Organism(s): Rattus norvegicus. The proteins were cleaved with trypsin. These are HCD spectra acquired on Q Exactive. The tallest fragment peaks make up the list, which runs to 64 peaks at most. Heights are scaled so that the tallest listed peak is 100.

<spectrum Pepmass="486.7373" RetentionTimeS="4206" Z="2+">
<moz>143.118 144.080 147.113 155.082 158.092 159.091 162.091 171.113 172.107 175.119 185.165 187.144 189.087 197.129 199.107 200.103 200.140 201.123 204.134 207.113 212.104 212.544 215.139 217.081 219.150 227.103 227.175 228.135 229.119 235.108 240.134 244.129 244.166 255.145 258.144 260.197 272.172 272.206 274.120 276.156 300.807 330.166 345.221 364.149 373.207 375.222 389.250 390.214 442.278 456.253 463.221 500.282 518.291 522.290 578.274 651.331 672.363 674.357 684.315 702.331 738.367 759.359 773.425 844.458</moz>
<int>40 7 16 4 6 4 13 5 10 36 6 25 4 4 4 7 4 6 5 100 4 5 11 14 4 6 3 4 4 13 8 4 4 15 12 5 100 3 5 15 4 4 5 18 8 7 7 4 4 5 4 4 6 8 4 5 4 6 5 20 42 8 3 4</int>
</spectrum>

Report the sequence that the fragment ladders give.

For the precursor at m/z 486.7373 in charge state 2+, the neutral mass is 971.460 Da.

y series | from C-terminus | start H2O + H+ (19.018):
y1 147.113: +128.095 = K
y2 276.156: +129.043 = E
y3 375.222: +99.066 = V
y4 522.290: +147.068 = F
y5 651.331: +129.041 = E
y6 738.367: +87.036 = S
The last y ion falls 234.10 short of MH+, which corresponds to a gap, perhaps A + Y, or F + S, or H + P

Combined: {234.10}SEFVEK. These steps give only the mass of each gap.

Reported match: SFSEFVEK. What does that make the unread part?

234.10 Da is SF, whose residues add up to 234.100.
Peptide mass: 971.460 Da (calculated).

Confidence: 99%
Peak identities: y1 = 147.113; y2 = 276.156; y3 = 375.222; y4 = 522.290; y5 = 651.331; y6 = 738.367; b2 = 235.108; y2-H2O = 258.144; a2 = 207.113; int. FSE = 364.149; int. SEFV = 463.221